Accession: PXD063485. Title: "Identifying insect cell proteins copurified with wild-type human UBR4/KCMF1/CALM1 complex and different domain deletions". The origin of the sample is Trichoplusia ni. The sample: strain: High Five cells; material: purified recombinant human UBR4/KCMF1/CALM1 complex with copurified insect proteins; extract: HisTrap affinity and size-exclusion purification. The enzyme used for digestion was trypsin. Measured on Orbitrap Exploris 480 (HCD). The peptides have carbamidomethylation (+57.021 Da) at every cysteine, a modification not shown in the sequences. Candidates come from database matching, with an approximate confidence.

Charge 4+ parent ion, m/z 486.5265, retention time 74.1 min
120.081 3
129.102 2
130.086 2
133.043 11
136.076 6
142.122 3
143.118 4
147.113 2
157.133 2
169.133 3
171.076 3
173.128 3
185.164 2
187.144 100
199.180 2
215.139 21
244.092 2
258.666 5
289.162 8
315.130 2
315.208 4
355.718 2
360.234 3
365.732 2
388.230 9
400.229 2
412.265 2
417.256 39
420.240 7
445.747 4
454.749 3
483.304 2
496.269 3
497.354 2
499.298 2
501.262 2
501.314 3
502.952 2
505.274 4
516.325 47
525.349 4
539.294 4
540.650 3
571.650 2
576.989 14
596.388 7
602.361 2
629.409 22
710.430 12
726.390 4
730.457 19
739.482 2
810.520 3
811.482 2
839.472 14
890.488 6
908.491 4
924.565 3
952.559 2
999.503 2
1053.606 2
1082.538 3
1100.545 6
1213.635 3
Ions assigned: 147.113 (y1); 360.234 (y3); 417.256 (y4); 516.325 (y5); 258.666 (y5^2); 629.409 (y6); 315.208 (y6^2); 730.457 (y7); 365.732 (y7^2); 890.488 (y8); 445.747 (y8^2); 539.294 (y15^3); 576.989 (y16^3); 215.139 (b2); 739.482 (b7); 810.520 (b8); 924.565 (b9); 1053.606 (b10); 1213.635 (b11); 129.102 (y1-H2O); 130.086 (y1-NH3); 400.229 (y4-NH3); 499.298 (y5-NH3); 501.262 (y9-H2O^2); 187.144 (a2); 244.092 (int(NE)); 315.130 (int(ANE)); 412.265 (int(LARA)); 133.043 (imm C(cam))
Rank 1: TLLARALANECTLVGGRK (confidence 99%)
Mods: only the fixed ones
Molecular formula: C82H147N27O25S
Explained intensity: 70%
Bond coverage: 12 of 17
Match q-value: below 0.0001
Protein: ATPase family AAA domain-containing protein 2-like isoform X1 (LOC113497829, A0A7E5VYJ1)
Location: 479-496
Precursor neutral mass: 1942.077 Da